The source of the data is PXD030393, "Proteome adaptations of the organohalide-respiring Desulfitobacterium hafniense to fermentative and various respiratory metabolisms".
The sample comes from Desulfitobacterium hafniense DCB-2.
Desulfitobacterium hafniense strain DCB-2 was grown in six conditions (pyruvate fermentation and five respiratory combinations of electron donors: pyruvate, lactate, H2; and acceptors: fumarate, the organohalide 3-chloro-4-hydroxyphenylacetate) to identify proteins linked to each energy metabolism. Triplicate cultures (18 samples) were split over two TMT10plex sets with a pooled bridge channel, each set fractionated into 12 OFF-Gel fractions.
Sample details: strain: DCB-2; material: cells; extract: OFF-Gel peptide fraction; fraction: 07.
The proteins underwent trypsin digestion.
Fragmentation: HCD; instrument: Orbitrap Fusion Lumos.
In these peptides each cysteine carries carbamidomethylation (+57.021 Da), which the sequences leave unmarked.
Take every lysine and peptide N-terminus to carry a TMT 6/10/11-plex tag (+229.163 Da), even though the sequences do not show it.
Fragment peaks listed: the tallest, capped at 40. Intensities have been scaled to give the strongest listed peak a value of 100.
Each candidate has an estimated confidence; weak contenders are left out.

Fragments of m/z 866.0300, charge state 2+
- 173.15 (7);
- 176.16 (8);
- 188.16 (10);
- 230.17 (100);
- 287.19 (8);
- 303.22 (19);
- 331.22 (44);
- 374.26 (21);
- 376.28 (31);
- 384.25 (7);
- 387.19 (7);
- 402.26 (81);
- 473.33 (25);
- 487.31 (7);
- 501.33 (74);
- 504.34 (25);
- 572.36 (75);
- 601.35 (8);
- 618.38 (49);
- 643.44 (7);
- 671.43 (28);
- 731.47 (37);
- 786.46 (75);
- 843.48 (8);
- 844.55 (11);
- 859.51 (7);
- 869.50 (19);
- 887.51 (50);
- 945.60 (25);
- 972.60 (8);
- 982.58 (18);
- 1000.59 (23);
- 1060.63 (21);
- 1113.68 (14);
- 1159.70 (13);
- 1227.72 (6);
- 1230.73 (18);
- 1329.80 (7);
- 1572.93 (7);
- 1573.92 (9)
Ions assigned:
ion	m/z
tag ion	230.17
a1	303.22
b1	331.22
a2	374.26
y1	376.28
b2-H2O	384.25
internal AVDT	387.19
b2	402.26
a3	473.33
y2-NH3	487.31
b3	501.33
y2	504.34
b4	572.36
y3-NH3	601.35
y3	618.38
a5	643.44
b5	671.43
y4	731.47
b6	786.46
y5	844.55
a7	859.51
b7-H2O	869.50
b7	887.51
y6	945.60
a8	972.60
b8-H2O	982.58
b8	1000.59
y7	1060.63
b9	1113.68
y8	1159.70
b10	1227.72
y9	1230.73
y10	1329.80
Ranking: {"TAVAVDTIINQK": "very strong, 99%"}
PTMs: only the fixed ones
Error: +6.4 ppm
Intensity explained: 94%
Cleavages seen: 11 of 11
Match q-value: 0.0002
From protein: ATP synthase subunit alpha (atpA, B8FZ36)
Position in protein: 176-187
Taxon: Desulfitobacterium hafniense
Observed mass: 1730.045 Da